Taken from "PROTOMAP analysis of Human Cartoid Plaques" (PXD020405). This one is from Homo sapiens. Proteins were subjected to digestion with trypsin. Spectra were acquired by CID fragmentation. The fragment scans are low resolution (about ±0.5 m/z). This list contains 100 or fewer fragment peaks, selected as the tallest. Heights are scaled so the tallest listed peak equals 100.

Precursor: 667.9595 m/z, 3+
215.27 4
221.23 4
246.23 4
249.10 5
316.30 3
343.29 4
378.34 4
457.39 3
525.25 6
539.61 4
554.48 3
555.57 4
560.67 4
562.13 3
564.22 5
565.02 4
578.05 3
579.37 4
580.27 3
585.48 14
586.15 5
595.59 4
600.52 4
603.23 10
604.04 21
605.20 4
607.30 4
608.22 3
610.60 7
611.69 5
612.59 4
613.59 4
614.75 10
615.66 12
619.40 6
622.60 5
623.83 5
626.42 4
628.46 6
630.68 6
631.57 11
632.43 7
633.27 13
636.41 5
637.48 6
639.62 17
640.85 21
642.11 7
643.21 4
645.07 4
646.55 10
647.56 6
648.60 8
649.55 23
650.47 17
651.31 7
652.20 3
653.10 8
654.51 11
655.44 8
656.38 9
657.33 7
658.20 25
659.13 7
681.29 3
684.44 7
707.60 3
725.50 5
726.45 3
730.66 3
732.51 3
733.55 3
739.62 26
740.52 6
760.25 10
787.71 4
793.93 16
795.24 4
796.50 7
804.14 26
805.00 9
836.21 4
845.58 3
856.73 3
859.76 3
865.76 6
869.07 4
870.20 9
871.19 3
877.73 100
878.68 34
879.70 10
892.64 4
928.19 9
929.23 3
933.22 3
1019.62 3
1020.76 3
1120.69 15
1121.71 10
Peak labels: y2 (246.23), y5 (603.23), y9^2 (604.04), y10^2 (639.62), y12^2 (739.62), y13^2 (804.14), y14^2 (877.73), y14^3 (585.48), y15^2 (928.19), b2 (249.10), b4 (525.25), b5 (654.51), b7 (796.50), b14-H2O^2 or b14-NH3^2 (870.20)
ID: FTFEEAAKE[+57.0215]C[+57.0215]ENQDAR, probability 0.55; or FTFEEAAKEC[+57.0215]E[+57.0215]NQDAR, probability 0.30
Positional isomers that this scan does not fully resolve.
Species: Homo sapiens